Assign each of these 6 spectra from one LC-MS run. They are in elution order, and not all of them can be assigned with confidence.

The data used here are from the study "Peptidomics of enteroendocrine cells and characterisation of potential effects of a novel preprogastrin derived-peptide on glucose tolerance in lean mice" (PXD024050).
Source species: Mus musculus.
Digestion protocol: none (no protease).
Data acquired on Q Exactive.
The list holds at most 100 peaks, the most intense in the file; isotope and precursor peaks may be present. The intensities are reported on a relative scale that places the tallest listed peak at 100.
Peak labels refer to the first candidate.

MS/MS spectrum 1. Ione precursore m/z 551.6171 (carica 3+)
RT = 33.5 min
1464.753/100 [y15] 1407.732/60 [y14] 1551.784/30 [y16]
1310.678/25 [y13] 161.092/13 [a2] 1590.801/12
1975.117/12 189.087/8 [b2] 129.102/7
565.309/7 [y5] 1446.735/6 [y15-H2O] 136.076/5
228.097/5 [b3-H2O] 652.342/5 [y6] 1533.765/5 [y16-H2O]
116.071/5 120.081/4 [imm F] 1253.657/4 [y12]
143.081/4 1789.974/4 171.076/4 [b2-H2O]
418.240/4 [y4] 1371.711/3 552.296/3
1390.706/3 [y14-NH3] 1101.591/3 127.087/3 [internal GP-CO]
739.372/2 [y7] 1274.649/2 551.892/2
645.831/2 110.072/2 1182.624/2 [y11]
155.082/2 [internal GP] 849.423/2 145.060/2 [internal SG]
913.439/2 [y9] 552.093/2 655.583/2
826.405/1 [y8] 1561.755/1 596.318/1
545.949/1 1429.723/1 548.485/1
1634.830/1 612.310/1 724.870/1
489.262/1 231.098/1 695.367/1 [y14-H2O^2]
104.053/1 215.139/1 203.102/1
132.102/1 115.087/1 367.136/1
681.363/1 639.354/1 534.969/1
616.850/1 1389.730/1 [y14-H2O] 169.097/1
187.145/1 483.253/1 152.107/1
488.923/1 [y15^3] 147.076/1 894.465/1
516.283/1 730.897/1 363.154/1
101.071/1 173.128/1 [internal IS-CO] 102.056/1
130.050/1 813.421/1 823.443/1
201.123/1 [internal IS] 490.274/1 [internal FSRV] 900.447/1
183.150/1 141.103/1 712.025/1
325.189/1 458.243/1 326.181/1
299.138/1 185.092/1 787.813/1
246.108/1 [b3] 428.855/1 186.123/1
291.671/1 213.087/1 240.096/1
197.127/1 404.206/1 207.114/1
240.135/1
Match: TSGPGARISSSSFSRVG
ID confidence: very high

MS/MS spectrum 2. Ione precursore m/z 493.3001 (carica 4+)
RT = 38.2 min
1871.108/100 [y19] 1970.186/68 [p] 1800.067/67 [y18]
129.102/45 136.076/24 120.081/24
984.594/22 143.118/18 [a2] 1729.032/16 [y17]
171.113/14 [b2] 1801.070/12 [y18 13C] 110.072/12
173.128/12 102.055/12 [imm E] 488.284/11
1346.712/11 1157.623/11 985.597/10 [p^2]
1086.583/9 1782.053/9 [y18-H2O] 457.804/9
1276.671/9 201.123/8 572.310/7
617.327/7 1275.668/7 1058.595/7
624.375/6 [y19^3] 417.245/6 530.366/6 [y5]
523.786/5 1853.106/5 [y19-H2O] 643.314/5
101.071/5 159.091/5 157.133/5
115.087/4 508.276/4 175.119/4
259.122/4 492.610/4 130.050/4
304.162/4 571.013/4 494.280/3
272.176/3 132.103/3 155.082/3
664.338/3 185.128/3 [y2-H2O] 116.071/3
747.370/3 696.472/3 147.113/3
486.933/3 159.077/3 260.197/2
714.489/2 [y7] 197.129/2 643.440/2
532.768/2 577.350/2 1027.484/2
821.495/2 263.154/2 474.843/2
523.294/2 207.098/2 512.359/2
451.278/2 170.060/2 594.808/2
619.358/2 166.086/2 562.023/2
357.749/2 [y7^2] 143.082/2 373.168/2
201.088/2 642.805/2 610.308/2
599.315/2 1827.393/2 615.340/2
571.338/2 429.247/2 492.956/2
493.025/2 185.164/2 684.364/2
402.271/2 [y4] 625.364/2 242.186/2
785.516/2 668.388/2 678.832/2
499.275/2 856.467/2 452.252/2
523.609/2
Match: VAASKERSGVSLAALKKALA
ID confidence: moderate
Also possible: AVAASKERSGVSLAALKKAL - very low

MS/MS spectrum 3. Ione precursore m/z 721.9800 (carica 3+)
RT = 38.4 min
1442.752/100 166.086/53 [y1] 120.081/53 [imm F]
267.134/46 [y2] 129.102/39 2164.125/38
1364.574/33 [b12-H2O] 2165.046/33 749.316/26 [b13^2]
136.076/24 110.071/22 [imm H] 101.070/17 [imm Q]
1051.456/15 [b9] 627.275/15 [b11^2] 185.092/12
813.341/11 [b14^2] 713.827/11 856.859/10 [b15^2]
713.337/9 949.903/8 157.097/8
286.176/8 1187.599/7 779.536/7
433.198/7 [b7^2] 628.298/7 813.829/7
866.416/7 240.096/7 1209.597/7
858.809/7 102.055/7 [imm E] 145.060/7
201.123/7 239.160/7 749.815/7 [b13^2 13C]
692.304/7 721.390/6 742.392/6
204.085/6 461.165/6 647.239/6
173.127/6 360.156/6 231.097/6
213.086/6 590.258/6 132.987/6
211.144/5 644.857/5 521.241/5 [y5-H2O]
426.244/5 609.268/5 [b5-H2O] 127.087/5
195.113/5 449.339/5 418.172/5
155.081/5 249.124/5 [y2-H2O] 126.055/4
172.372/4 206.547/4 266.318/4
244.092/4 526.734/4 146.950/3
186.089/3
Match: FDNHIHTADTTEDQSGQTF
ID confidence: high

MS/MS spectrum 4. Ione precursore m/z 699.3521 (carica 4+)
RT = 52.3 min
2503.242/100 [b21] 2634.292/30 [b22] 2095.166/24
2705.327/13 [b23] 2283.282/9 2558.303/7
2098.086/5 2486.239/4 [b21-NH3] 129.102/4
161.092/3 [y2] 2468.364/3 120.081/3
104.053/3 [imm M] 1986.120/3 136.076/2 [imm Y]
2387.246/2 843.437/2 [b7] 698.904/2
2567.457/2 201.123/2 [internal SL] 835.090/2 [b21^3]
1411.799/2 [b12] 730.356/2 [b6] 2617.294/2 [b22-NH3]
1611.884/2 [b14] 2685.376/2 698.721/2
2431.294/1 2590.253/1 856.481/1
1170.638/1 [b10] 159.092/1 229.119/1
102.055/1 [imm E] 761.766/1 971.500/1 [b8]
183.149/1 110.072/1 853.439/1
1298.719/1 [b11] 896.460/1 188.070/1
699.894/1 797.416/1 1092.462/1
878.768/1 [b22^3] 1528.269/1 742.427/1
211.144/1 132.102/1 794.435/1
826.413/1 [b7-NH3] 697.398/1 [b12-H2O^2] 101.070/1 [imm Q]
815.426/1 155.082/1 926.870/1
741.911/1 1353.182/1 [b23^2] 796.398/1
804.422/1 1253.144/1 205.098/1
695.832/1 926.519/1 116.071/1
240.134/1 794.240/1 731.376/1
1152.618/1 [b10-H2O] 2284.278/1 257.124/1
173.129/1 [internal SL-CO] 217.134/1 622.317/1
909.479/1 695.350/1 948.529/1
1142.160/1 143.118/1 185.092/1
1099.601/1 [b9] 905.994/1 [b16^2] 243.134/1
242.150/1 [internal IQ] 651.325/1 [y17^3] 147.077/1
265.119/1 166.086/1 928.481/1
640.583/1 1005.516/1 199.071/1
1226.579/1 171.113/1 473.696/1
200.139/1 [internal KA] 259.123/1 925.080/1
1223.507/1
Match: (ac)-MERASLIQKAKLAEQAERYEDMAA
ID confidence: high

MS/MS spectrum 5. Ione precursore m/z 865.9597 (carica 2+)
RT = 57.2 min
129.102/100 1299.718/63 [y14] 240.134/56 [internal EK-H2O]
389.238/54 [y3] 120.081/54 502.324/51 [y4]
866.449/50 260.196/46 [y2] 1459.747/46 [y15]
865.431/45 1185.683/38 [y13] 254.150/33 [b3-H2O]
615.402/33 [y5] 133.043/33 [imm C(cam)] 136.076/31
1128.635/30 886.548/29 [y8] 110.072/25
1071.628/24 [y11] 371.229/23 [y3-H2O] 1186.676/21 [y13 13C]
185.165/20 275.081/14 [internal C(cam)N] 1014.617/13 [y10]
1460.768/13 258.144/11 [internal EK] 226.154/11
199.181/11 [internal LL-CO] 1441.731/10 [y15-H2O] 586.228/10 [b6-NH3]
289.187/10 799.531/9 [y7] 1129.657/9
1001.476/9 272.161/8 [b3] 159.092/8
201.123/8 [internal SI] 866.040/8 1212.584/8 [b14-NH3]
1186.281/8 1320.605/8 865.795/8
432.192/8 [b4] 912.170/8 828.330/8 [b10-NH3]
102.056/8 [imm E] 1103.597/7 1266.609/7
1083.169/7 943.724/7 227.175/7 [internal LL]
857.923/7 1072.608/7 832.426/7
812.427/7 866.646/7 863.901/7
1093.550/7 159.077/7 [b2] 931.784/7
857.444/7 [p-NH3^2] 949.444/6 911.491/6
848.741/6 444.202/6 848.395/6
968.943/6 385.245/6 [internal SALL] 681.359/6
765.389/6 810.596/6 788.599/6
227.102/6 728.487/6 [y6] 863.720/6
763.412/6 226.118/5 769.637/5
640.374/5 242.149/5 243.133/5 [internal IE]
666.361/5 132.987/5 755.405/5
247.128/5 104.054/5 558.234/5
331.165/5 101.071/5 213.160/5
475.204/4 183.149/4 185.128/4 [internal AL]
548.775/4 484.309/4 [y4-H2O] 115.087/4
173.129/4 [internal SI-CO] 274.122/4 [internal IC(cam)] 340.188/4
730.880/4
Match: ASIC(cam)NGGGGASALLIEKL
ID confidence: very high

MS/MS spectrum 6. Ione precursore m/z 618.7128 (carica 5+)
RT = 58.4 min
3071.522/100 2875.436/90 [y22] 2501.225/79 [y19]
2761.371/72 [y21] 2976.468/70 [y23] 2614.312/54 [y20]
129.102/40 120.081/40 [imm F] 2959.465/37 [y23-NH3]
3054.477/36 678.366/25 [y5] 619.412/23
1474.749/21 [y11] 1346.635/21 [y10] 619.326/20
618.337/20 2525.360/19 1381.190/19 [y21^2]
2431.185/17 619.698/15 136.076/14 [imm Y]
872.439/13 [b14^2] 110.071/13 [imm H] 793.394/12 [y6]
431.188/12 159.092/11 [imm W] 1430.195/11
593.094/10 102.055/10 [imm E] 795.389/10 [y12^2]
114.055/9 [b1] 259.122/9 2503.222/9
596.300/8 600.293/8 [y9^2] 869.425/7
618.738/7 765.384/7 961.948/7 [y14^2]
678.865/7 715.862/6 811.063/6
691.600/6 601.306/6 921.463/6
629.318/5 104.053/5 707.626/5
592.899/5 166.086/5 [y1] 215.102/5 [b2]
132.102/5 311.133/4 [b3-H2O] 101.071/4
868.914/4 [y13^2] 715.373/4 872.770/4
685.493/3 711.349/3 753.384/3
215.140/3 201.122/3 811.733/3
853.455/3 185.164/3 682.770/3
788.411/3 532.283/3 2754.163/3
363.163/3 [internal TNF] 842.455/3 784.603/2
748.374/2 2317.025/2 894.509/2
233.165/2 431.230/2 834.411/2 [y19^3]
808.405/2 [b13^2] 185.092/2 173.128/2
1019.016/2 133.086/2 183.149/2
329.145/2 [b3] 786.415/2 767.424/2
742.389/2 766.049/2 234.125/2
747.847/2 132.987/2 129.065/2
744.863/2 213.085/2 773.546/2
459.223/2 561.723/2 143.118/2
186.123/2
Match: (ac)-ATNFLAHEKIWFDKFKYDDAERRF
ID confidence: very high